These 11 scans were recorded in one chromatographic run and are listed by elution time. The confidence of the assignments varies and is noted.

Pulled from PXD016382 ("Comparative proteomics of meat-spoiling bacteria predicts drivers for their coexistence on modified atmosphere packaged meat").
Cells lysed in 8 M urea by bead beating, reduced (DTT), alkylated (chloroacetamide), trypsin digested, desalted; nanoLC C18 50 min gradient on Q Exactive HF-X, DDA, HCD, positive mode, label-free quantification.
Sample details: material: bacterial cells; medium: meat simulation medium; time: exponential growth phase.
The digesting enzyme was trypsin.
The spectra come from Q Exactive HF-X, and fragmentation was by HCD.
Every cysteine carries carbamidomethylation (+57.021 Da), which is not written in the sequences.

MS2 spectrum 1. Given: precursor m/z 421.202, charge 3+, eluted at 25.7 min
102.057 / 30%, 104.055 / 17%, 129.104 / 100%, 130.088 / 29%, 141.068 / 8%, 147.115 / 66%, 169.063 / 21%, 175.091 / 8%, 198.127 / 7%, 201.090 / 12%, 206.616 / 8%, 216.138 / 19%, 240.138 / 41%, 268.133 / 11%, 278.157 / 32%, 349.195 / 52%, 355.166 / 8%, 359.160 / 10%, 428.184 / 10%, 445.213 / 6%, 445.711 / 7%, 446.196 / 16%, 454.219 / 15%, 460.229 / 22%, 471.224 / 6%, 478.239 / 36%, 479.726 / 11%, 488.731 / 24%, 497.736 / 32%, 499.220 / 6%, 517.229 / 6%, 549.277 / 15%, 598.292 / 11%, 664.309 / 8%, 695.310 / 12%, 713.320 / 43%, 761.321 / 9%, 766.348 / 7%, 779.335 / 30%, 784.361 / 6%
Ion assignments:
* 147.115 = y1
* 278.157 = y2
* 349.195 = y3
* 478.239 = y4
* 549.277 = y5
* 664.309 = y6
* 779.335 = y7
* 454.219 = y8++
* 488.731 = y9++
* 355.166 = b4
* 598.292 = b6
* 713.320 = b7
* 784.361 = b8
* 129.104 = y1-H2O
* 130.088 = y1-NH3
* 460.229 = y4-H2O
* 761.321 = y7-H2O
* 445.213 = y8-H2O++
* 445.711 = y8-NH3++
* 479.726 = y9-H2O++
* 169.063 = b2-H2O
* 268.133 = b3-H2O
* 695.310 = b7-H2O
* 766.348 = b8-H2O
* 102.057 = a1
* 198.127 = S[-18.0106]K internal
* 201.090 = AE internal
* 359.160 = KDD internal
* 428.184 = S[-18.0106]KDD internal
* 104.055 = M immonium
Peptide: EGVS[-18.0106]KDDAEAMK
Estimated probability: 0.50
Runners-up: E[-18.0106]GVSKDDAEAMK - 0.35
Too few site-determining ions to place the modification firmly.

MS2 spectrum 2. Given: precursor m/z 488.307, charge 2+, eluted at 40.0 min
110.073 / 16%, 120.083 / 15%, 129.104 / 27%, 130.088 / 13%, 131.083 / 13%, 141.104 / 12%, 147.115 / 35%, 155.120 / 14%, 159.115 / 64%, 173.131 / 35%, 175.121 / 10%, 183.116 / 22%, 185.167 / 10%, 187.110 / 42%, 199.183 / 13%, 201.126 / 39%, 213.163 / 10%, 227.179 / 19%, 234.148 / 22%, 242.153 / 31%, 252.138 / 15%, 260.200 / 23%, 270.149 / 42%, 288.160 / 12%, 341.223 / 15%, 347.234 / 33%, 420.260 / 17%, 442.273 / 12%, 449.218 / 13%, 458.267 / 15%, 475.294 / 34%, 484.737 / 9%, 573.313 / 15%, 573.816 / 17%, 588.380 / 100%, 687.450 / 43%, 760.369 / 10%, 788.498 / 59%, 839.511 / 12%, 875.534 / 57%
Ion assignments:
* 147.115 = y1
* 234.148 = y2
* 347.234 = y3
* 475.294 = y4
* 588.380 = y5
* 687.450 = y6
* 788.498 = y7
* 875.534 = y8
* 187.110 = b2
* 288.160 = b3
* 129.104 = y1-H2O
* 130.088 = y1-NH3
* 458.267 = y4-NH3
* 270.149 = b3-H2O
* 159.115 = a2
* 173.131 = TV-CO internal
* 183.116 = TV-H2O internal
* 185.167 = VI-CO internal
* 201.126 = TV internal
* 213.163 = VI internal
* 242.153 = IQ internal
* 341.223 = VIQ internal
* 442.273 = TVIQ internal
Peptide: VSTVIQLSK at M+1
Estimated probability: 0.99
Source protein: Cd(2+)-exporting ATPase (cadA, A0A7Z8CZW0) | Species: Carnobacterium divergens

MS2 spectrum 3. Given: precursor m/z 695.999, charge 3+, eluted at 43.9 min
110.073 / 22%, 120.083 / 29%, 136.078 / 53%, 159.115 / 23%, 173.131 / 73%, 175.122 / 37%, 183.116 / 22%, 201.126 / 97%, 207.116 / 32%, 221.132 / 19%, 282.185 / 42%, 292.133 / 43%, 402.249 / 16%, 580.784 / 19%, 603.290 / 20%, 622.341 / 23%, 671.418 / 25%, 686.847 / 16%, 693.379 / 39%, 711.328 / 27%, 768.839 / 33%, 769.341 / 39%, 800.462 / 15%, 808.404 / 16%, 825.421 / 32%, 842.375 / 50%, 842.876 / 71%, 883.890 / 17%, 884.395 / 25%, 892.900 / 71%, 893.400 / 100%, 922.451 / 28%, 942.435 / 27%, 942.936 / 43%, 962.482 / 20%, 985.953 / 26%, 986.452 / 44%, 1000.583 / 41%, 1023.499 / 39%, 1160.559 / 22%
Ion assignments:
* 175.122 = y1
* 402.249 = y3
* 622.341 = y5
* 693.379 = y6
* 808.404 = y7
* 922.451 = y8
* 1023.499 = y9
* 1160.559 = y10
* 580.784 = y10++
* 711.328 = y12++
* 768.839 = y13++
* 842.375 = y14++
* 892.900 = y15++
* 942.435 = y16++
* 985.953 = y17++
* 201.126 = b2
* 883.890 = y15-H2O++
* 183.116 = b2-H2O
* 282.185 = b3-H2O
* 173.131 = a2
* 292.133 = AGY internal
* 110.073 = H immonium
* 120.083 = F immonium
* 136.078 = Y immonium
* 769.341 = y13++ iso1
* 842.876 = y14++ iso1
* 884.395 = y15-H2O++ iso1
* 893.400 = y15++ iso1
* 942.936 = y16++ iso1
* 986.452 = y17++ iso1
Peptide: LSVTFDTCHTNDAGYNIR at M+2
Estimated probability: 0.99
Source protein: Probable endonuclease 4 (nfo, A0A2R8A0M5) | Species: Carnobacterium divergens

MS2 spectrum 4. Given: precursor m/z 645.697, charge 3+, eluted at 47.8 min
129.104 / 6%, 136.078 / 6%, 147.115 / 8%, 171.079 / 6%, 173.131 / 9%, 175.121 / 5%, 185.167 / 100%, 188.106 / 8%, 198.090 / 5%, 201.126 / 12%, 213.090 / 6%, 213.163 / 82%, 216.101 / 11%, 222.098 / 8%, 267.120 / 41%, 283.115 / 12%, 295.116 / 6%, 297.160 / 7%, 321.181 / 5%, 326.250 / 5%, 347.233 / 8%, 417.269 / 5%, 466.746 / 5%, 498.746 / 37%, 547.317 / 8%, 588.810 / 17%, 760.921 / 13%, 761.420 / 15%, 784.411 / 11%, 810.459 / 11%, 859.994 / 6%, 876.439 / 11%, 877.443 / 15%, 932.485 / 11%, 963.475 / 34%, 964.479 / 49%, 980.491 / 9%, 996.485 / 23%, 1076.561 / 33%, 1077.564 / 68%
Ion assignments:
* 147.115 = y1
* 321.181 = y3
* 760.921 = y15++
* 810.459 = y16++
* 859.994 = y17++
* 216.101 = b2
* 129.104 = y1-H2O
* 198.090 = b2-H2O
* 297.160 = b3-H2O
* 188.106 = a2
* 761.420 = y15++ iso1
Peptide: NTVVTSGLESADKVIVSSK at M+1
Estimated probability: 0.90
Source protein: Transporter (CKN69_12595, A0A7Z8CWN0) | Species: Carnobacterium divergens

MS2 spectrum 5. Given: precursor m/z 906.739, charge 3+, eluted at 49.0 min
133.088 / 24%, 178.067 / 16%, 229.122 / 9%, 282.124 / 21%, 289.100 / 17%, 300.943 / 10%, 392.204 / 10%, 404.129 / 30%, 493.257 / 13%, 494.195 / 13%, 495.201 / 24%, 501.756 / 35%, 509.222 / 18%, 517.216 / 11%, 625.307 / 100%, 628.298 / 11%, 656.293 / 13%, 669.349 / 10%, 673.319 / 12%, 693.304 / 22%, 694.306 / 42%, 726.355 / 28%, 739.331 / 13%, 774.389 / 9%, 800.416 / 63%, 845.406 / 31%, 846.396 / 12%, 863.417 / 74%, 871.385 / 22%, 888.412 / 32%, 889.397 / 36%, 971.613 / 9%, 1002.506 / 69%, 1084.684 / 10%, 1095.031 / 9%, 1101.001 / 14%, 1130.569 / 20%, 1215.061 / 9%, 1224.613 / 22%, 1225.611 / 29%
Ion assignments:
* 1002.506 = y9
* 501.756 = y9++
* 1130.569 = y11
* 289.100 = b2
* 404.129 = b3
* 517.216 = b4
Peptide: CQDIMTYGEVEMEGAPPMDEASKK at M+2
Estimated probability: 0.60

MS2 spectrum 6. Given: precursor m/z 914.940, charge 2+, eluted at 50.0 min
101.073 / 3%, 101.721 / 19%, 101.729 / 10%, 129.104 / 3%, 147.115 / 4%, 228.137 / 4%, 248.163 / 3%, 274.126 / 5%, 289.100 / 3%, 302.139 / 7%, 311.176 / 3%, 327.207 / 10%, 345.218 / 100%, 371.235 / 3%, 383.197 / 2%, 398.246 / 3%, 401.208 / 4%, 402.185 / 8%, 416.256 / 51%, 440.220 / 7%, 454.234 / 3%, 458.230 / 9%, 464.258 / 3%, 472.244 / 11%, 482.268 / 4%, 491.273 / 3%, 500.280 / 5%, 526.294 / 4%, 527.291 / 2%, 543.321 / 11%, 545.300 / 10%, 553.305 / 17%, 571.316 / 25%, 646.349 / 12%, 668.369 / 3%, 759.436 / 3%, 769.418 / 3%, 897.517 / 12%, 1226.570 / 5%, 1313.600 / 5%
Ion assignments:
* 147.115 = y1
* 491.273 = y4
* 1226.570 = y10
* 1313.600 = y11
* 274.126 = b2
* 402.185 = b3
* 129.104 = y1-H2O
* 101.073 = Q immonium
Peptide: ICQISPDCYSIACLK at M+1
Estimated probability: 0.90
Source protein: Uncharacterized protein (CKN69_12790, A0A7Z8CWP3) | Species: Carnobacterium divergens

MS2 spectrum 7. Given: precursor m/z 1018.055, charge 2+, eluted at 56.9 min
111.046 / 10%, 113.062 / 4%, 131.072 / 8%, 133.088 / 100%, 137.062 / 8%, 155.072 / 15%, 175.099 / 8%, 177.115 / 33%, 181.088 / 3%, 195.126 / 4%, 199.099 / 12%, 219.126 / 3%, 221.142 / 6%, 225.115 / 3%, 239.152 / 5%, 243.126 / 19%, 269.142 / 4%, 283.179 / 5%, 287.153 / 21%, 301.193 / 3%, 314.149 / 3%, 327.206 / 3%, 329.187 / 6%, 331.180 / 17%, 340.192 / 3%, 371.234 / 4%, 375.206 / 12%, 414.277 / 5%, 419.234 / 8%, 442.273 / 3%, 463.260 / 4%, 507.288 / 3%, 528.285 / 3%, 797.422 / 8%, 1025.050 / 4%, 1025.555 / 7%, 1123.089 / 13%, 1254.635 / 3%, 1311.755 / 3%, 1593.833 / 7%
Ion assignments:
* 314.149 = y3
* 528.285 = y5
* 1593.833 = y14
* 797.422 = y14++
* 329.187 = b4
* 442.273 = b5
* 301.193 = a4
* 414.277 = a5
Peptide: IASGLPLEIQQEEVTITGH
Estimated probability: 0.90

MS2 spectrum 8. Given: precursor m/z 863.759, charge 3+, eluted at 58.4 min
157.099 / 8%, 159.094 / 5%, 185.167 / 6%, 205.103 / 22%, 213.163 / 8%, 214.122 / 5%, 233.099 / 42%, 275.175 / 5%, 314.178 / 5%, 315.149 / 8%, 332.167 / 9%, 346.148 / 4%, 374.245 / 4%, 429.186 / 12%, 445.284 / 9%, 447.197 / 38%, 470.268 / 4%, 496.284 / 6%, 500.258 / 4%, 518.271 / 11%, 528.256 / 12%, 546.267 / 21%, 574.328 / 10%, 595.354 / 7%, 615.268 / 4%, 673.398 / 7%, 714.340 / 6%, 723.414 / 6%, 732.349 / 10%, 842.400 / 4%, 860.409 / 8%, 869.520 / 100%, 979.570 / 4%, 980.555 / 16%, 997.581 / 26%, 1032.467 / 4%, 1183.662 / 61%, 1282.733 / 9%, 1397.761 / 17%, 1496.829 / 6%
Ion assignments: none
Peptide: none found

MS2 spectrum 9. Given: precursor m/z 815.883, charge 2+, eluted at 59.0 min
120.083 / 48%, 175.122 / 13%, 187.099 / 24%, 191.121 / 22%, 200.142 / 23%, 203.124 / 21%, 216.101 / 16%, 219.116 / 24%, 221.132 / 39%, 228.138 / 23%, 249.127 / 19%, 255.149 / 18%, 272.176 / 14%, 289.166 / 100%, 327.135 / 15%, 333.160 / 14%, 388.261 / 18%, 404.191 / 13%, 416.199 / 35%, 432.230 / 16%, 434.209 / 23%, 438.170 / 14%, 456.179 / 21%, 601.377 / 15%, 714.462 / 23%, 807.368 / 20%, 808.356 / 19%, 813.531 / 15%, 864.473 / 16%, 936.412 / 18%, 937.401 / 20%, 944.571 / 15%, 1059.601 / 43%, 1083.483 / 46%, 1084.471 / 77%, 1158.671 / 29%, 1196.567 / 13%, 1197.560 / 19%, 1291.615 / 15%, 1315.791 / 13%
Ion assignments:
* 175.122 = y1
* 289.166 = y2
* 404.191 = y3
* 808.356 = y6
* 937.401 = y7
* 1084.471 = y8
* 1197.560 = y9
* 219.116 = b2
* 333.160 = b3
* 434.209 = b4
* 416.199 = b4-H2O
* 191.121 = a2
* 807.368 = precursor-NH3++
* 216.101 = NT internal
* 120.083 = F immonium
Peptide: FANTIFESMWN[+0.9840]NR
Estimated probability: 0.95
Source protein: Glucose-6-phosphate 1-dehydrogenase (zwf, A0A2R8A1H6) | Species: Carnobacterium divergens

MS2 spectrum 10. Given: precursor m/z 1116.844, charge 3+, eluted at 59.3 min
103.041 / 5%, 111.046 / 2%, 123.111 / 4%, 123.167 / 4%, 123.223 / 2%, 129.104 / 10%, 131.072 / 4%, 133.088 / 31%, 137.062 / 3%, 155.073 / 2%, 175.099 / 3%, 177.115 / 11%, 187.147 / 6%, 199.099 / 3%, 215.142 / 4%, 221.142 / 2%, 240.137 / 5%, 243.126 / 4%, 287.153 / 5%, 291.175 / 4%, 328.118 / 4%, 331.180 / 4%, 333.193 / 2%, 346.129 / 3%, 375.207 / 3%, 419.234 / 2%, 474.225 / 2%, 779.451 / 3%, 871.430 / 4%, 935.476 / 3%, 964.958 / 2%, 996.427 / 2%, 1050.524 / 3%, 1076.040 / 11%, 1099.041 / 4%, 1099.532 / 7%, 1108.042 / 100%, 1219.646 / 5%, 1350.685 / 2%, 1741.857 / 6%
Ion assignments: none
Peptide: none found

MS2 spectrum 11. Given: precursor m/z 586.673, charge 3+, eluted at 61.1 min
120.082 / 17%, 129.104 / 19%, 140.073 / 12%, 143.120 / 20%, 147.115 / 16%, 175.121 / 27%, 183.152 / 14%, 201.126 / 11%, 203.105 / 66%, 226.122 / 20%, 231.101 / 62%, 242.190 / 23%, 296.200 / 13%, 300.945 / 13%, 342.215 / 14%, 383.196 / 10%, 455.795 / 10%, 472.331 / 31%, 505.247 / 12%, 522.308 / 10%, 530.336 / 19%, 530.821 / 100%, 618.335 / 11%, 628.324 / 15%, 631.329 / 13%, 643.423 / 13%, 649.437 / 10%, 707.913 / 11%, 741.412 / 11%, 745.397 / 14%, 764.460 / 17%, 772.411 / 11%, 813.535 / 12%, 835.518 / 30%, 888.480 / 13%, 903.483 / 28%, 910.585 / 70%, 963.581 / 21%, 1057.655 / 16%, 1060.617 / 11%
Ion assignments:
* 175.121 = y1
* 530.336 = y4
* 643.423 = y5
* 813.535 = y7
* 910.585 = y8
* 455.795 = y8++
* 1057.655 = y9
* 707.913 = y12++
* 764.460 = y13++
* 231.101 = b2
* 203.105 = a2
* 505.247 = N[+0.9840]NKF internal
* 120.082 = F immonium
Peptide: TELN[+0.9840]NKFPGLLELIR
Estimated probability: 0.50
Runners-up: TELNN[+0.9840]KFPGLLELIR - 0.40
Source protein: Transcriptional regulator (CKN69_05860, A0A2R8A2G3) | Species: Carnobacterium divergens